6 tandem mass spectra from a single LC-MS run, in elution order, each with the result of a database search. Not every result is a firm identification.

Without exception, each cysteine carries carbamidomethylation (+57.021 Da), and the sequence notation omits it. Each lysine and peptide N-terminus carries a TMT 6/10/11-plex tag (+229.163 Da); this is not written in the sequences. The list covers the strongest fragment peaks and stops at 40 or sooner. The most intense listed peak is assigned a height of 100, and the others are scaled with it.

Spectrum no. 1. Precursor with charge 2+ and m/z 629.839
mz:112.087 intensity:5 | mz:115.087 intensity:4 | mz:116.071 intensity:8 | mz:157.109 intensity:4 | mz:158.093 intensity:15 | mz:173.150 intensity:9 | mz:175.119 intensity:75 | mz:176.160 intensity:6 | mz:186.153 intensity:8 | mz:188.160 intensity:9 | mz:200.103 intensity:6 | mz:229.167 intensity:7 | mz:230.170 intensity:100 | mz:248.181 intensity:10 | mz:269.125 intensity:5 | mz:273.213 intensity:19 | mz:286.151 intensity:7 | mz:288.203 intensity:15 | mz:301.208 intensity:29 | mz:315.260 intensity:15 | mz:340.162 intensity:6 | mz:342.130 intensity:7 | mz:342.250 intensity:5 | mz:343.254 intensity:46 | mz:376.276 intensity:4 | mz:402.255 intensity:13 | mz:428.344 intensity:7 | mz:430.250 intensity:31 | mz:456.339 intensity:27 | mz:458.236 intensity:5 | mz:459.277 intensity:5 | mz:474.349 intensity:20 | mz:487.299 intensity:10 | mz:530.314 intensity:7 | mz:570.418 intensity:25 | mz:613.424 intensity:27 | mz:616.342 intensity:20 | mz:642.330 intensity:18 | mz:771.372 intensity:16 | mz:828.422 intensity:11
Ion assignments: y1 +R = 175.119, y4 +IAQ = 487.299, y5 +E = 616.342, y7 +PD = 828.422, b1 +A = 301.208, b2 +E = 430.250, b4 +PD = 642.330, b5 +E = 771.372, y1-H2O = 157.109, y1-NH3 = 158.093, y2-NH3 = 286.151, a1 = 273.213, a2 = 402.255, int(EPD) = 342.130, immonium R-NH3 = 112.087, tag ion = 230.170
Plausible peptides:
- AEPDEIAQR with an M+1 precursor, almost certain

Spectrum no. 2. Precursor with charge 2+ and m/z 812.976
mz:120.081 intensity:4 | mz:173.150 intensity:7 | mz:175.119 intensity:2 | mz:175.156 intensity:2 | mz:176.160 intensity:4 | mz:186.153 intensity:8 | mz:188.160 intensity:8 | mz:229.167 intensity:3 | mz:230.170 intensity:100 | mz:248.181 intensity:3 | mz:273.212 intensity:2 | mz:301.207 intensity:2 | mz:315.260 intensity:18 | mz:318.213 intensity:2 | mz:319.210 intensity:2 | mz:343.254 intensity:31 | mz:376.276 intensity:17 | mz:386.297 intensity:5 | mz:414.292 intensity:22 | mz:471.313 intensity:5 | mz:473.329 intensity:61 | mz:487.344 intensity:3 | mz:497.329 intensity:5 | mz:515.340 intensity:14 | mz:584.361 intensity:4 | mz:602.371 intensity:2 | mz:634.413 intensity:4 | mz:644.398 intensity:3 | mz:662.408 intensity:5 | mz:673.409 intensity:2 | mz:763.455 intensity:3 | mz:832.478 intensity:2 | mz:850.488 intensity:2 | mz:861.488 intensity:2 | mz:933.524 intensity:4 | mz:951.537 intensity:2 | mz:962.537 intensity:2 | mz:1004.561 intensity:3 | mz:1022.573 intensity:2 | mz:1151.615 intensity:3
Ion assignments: y1 +K = 376.276, y2 +P = 473.329, y3 +E = 602.371, y4 +A = 673.409, y6 +ST = 861.488, y7 +T = 962.537, b1 +L = 343.254, b2 +A = 414.292, b3 +T = 515.340, b4 +F = 662.408, b5 +T = 763.455, b6 +S = 850.488, b7 +T = 951.537, b8 +A = 1022.573, b9 +E = 1151.615, y3-H2O = 584.361, b3-H2O = 497.329, b4-H2O = 644.398, b6-H2O = 832.478, b7-H2O = 933.524, b8-H2O = 1004.561, a1 = 315.260, a2 = 386.297, a3 = 487.344, a4 = 634.413, immonium F = 120.081, tag ion = 230.170
Plausible peptides:
- LATFTSTAEPK with an M+1 precursor, almost certain

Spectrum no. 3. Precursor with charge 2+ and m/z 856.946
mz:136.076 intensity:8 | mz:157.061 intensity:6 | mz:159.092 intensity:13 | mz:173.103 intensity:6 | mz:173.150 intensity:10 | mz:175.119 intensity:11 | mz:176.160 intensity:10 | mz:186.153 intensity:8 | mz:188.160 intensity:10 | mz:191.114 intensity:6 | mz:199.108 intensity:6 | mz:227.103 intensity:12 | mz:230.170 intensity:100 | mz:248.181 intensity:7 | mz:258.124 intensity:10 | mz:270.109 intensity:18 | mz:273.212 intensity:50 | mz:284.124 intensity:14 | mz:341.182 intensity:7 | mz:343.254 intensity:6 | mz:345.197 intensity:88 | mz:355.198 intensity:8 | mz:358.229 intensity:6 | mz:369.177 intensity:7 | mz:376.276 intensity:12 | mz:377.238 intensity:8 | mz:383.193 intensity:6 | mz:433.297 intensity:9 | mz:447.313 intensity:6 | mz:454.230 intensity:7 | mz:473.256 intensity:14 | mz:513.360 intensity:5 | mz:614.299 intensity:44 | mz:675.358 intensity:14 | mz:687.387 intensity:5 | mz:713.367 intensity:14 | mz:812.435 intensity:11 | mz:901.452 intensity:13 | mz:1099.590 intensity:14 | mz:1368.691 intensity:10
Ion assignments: y1 +R = 175.119, y6 = 675.358, y8 +PE = 901.452, y10 +VV = 1099.590, y13 +PGD = 1368.691, b1 +D = 345.197, b4 +PGD = 614.299, b5 +V = 713.367, b6 +V = 812.435, int(PGD) = 270.109, int(PEG) = 284.124, int(PGDV) = 369.177, int(VPEG) = 383.193, int(PEGVA) = 454.230, immonium W = 159.092, tag ion = 230.170
Plausible peptides:
- DPGDVVPEGVAW[Oxidation]AR, less likely

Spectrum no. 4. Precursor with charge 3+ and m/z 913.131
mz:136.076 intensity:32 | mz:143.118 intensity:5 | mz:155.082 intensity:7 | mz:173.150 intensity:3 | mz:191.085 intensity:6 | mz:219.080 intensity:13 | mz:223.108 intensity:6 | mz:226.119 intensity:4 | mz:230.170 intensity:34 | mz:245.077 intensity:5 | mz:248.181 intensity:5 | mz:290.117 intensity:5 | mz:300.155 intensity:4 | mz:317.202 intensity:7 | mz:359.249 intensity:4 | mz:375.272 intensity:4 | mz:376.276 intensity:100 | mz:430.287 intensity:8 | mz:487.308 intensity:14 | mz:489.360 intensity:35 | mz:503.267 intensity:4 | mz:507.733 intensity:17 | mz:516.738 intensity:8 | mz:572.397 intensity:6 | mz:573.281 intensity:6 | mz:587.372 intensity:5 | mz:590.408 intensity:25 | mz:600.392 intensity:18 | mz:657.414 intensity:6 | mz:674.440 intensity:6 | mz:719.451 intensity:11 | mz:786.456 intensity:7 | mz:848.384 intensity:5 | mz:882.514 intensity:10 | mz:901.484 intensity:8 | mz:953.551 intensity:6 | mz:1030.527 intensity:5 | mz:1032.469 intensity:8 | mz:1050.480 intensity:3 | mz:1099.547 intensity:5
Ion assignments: y1 +K = 376.276, y2 +L = 489.360, y3 +T = 590.408, y4 +E = 719.451, y5 +Y = 882.514, y6 +A = 953.551, b1 +S = 317.202, b2 +L = 430.287, b3 +G = 487.308, b4 +I = 600.392, b5 +G = 657.414, b6 +E = 786.456, b7 +D = 901.484, b8 +E = 1030.527, y1-NH3 = 359.249, y3-H2O = 572.397, b9-H2O = 1099.547, int(M[Oxidation]A-CO) = 191.085, int(M[Oxidation]A) = 219.080, int(ED) = 245.077, int(M[Oxidation]AA) = 290.117, int(IGE) = 300.155, immonium Y = 136.076, tag ion = 230.170
Plausible peptides:
- SLGIGEDESYDGIM[Oxidation]AAYETLK with an M+1 precursor, almost certain

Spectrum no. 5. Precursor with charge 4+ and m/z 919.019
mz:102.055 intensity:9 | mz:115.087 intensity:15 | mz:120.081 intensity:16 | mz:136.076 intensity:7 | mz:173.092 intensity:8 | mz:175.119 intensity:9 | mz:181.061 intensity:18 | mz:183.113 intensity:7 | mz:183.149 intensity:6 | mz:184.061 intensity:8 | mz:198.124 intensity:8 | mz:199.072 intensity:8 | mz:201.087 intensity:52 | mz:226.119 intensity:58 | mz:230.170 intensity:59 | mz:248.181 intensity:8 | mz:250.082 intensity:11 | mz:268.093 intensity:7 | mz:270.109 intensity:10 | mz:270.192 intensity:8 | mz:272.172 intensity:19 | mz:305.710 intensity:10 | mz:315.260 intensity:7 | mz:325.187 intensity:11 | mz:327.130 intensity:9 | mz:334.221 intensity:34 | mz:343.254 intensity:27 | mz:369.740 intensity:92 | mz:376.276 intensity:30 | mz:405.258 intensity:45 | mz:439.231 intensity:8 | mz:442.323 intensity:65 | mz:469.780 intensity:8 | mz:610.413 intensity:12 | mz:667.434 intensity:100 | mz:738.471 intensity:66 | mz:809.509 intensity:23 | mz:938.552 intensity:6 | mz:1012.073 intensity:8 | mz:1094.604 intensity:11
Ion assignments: y1 +R = 175.119, y2 +P = 272.172, y16++ = 1012.073, b1 +I = 343.254, b2 +V = 442.323, b4 +PA = 610.413, b5 +G = 667.434, b6 +A = 738.471, b7 +A = 809.509, b8 +E = 938.552, b10-H2O = 1094.604, a1 = 315.260, int(PAG) = 226.119, int(VPQ) = 325.187, int(PND) = 327.130, int(PQVN) = 439.231, immonium E = 102.055, tag ion = 230.170
Plausible peptides:
- IVPAGAAESSVPQVNPNDLNLVAEVSLKEPR with an M+1 precursor, highly likely

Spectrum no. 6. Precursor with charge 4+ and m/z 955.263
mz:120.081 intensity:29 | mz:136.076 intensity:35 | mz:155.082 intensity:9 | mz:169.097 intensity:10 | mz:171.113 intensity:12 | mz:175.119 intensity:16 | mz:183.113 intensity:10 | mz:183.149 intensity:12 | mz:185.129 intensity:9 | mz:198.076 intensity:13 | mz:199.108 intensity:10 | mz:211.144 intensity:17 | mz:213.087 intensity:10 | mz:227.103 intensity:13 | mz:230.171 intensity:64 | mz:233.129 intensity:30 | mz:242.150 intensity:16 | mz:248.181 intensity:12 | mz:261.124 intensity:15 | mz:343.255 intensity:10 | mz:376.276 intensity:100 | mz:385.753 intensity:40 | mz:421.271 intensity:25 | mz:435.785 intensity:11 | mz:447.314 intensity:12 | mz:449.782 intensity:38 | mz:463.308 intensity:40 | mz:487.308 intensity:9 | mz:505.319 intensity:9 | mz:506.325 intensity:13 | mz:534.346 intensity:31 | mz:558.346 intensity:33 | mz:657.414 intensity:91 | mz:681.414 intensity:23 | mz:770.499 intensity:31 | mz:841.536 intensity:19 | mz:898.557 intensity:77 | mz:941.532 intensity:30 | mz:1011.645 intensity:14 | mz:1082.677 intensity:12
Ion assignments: y1 +K = 376.276, y2 +S = 463.308, y3 +A = 534.346, y4 +F = 681.414, y6 +PY = 941.532, b1 +L = 343.255, b3 +GS = 487.308, b4 +A = 558.346, b5 +V = 657.414, b6 +L = 770.499, b7 +A = 841.536, b8 +G = 898.557, b9 +L = 1011.645, b10 +A = 1082.677, int(AV) = 171.113, int(LP-CO) = 183.149, int(LA) = 185.129, int(TP) = 199.108, int(LP) = 211.144, int(PY-CO) = 233.129, int(LAG) = 242.150, int(PY) = 261.124, immonium F = 120.081, immonium Y = 136.076, tag ion = 230.171
Plausible peptides:
- LGSAVLAGLAGTPTTECAYVASNVTELPYFASK with an M+1 precursor, highly likely

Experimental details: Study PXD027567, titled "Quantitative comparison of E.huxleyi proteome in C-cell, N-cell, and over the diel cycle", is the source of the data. The material is from Emiliania huxleyi. Protein digestion was performed with trypsin. The peptide ions were fragmented by HCD; the mass spectrometer was Q Exactive HF.